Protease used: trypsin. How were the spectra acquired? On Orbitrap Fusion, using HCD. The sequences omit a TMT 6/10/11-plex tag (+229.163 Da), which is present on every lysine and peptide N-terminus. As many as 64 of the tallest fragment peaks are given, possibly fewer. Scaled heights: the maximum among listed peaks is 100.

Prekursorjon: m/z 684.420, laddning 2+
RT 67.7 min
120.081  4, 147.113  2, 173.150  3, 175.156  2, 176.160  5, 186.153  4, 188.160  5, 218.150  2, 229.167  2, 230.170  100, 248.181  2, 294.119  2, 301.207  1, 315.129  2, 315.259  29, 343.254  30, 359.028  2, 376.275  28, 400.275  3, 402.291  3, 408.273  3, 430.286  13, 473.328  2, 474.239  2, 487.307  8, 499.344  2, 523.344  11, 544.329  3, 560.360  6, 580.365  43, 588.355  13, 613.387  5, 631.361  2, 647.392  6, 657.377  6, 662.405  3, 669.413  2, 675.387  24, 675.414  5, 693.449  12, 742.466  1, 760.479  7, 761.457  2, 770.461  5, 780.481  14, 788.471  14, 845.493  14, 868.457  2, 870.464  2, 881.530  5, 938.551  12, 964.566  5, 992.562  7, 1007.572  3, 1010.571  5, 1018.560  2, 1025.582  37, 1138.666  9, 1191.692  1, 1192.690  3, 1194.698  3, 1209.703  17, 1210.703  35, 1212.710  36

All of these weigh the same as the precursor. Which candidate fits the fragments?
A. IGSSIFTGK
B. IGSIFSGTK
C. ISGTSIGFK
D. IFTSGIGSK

Which one? C, ISGTSIGFK. Matched fragment ions of the b and y series: 7 for A, 7 for B, 16 for C and 4 for D.

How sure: 99%
Ions assigned: y1 376.275; y2 523.344; y3 580.365; y4 693.449; y5 780.481; y6 881.530; y7 938.551; y8 1025.582; b1 343.254; b2 430.286; b3 487.307; b4 588.355; b5 675.387; b6 788.471; b7 845.493; b8 992.562; y8-H2O 1007.572; b5-H2O 657.377; b6-H2O 770.461; a1 315.259; a2 402.291; a4 560.360; a5 647.392; a6 760.479; a8 964.566; p-H2O(2+) 675.414; imm(F) 120.081; cleaved tag 230.170